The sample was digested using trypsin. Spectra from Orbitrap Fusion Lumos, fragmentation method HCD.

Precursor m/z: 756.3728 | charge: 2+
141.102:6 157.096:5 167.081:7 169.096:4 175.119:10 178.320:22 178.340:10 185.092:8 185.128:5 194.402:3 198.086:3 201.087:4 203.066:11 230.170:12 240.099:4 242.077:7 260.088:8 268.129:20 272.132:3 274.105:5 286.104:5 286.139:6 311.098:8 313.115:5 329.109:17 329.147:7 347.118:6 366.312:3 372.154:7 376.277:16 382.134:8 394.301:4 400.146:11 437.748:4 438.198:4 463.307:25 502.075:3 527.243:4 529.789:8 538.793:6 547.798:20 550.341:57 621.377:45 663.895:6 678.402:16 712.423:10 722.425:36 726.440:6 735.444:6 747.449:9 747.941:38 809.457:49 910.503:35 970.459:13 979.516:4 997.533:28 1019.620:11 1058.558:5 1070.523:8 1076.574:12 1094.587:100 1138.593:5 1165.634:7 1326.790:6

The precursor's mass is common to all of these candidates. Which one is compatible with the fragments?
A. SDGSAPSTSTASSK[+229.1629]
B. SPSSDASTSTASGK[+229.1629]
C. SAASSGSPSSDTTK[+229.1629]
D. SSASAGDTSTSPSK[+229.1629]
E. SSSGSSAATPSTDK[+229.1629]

A, namely SDGSAPSTSTASSK[+229.1629].

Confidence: almost certain
Explained peaks: 1094.587: y9; 550.341: y3; 809.457: y6; 621.377: y4; 722.425: y5; 910.503: y7; 997.533: y8; 463.307: y2; 547.798: y9(2+); 268.129: internal-PST-H2O; 329.109: b4-H2O; 376.277: y1; 230.170: whole tag; 1076.574: y9-H2O; 203.066: b2; 400.146: b5-H2O; 260.088: b3; 185.092: internal-PS; 242.077: b3-H2O; 1165.634: y10; 167.081: internal-PS-H2O; 141.102: internal-AP-CO; 347.118: b4; 538.793: y9-H2O(2+); 286.139: internal-PST; 157.096: internal-PS-CO; 169.096: internal-AP; 979.516: y8-H2O